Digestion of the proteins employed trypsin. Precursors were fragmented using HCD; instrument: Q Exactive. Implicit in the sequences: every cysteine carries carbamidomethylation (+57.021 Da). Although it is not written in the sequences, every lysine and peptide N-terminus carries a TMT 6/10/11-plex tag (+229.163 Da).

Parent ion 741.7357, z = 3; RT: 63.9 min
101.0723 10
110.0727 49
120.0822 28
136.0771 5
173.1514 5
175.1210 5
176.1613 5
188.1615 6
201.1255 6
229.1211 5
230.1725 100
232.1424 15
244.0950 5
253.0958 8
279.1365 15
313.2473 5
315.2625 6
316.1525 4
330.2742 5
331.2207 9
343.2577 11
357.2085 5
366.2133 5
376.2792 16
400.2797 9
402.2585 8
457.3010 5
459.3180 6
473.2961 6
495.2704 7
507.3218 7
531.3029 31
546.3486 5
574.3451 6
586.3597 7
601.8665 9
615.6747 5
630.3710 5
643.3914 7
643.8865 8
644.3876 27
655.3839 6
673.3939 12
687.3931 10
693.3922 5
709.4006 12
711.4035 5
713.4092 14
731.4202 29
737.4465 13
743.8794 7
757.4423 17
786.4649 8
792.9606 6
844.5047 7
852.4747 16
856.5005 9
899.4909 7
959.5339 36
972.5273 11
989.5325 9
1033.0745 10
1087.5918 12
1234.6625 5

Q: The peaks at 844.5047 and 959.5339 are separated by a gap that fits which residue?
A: For a gap of 115.0292, the match is aspartate (D), with residue mass 115.0269.

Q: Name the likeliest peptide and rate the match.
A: TAELSLDQFHDKTPY 99%

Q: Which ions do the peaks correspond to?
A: 101.07 (imm(Q)) | 110.07 (imm(H)) | 120.08 (imm(F)) | 136.08 (imm(Y)) | 201.13 (int(LS)) | 229.12 (int(LD)) | 230.17 (cleaved tag) | 244.10 (int(DQ)) | 253.10 (int(HD)) | 279.14 (y2+) | 316.15 (int(SLD)) | 331.22 (b1+) | 402.26 (b2+) | 459.32 (int(KT)) | 473.30 (int(DK)) | 495.27 (y6++) | 531.30 (b3+) | 574.35 (int(DKT)) | 644.39 (b4+) | 711.40 (int(HDKT)) | 713.41 (b5-H2O+) | 731.42 (b5+) | 737.45 (y4+) | 743.88 (b11++) | 844.50 (b6+) | 852.47 (y5+) | 959.53 (b7+) | 989.53 (y6+) | 1087.59 (b8+) | 1234.66 (b9+)

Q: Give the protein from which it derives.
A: Calnexin (Canx, P35564, Mus musculus), residues 172 to 186.

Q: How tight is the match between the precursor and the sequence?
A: The theoretical m/z is 741.7281, which gives an error of +10.2 ppm.

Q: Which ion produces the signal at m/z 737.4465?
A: It is y4+ at m/z 737.4465: the last 4 residues (KTPY), charge 1+.

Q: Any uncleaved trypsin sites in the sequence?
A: Missed cleavages: 1; C-terminal to K12.